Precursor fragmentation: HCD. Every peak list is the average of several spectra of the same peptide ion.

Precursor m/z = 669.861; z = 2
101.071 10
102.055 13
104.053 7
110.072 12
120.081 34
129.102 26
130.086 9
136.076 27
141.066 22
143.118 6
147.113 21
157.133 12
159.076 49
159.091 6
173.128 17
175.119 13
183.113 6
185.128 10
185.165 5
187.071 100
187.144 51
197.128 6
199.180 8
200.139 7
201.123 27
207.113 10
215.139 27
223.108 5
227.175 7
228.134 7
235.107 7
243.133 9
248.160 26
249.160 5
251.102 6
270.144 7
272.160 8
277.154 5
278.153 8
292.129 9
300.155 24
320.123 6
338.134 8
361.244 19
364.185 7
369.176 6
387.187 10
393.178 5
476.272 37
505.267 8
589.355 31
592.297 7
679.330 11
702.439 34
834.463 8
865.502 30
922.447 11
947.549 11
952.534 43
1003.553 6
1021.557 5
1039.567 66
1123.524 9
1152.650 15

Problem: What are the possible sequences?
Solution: GELSSYLIDITK
ID confidence: 99%
Alternatives: none close

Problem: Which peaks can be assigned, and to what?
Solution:
- 147.113: y1
- 248.160: y2
- 361.244: y3
- 476.272: y4
- 589.355: y5
- 702.439: y6
- 865.502: y7
- 952.534: y8
- 1039.567: y9
- 1152.650: y10
- 187.071: b2
- 300.155: b3
- 387.187: b4
- 129.102: y1-H2O
- 130.086: y1-NH3
- 1021.557: y9-H2O
- 369.176: b4-H2O
- 159.076: a2
- 272.160: a3
- 173.128: LS-CO internal
- 183.113: LS-H2O internal
- 187.144: IT-CO internal
- 197.128: IT-H2O internal
- 199.180: LI-CO internal
- 201.123: LS internal
- 215.139: IT internal
- 223.108: SY-CO internal
- 227.175: LI internal
- 243.133: EL internal
- 249.160: YL-CO internal
- 251.102: SY internal
- 277.154: YL internal
- 320.123: SSY-H2O internal
- 338.134: SSY internal
- 364.185: SYL internal
- 505.267: YLID internal
- 102.055: immonium E
- 136.076: immonium Y